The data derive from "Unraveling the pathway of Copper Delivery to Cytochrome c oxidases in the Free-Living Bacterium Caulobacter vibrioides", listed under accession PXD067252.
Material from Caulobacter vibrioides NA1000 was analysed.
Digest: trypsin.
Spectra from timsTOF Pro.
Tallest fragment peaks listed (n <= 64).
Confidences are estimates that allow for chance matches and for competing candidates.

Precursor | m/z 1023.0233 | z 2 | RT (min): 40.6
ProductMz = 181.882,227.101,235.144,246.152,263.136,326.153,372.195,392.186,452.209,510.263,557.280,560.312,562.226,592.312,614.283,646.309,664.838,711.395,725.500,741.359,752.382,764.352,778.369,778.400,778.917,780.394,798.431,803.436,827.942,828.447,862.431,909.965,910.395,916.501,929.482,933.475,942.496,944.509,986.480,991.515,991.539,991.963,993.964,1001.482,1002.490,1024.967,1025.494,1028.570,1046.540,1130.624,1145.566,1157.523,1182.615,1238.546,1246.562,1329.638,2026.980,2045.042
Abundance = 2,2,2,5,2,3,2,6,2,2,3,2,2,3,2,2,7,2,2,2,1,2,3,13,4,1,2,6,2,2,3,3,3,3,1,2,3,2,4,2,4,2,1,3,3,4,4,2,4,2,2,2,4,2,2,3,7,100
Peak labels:
  246.15 y2
  803.44 y7
  916.50 y8
  1182.62 y10
  263.14 b2
  392.19 b3
  235.14 a2
Peptide call: YVEVPGAFHEILVETDAR (prob. 90%)
Mods: none
Calculated monoisotopic mass: 2044.0266 Da
Explained intensity: 10%
Source protein: Lysophospholipase L2 (CCNA_02336, A0A0H3CAE8)
Observed mass: 2044.032 Da
Stretches of unproven order: Y1-V2, V4-F8, H9-E10, L12-D16, A17-R18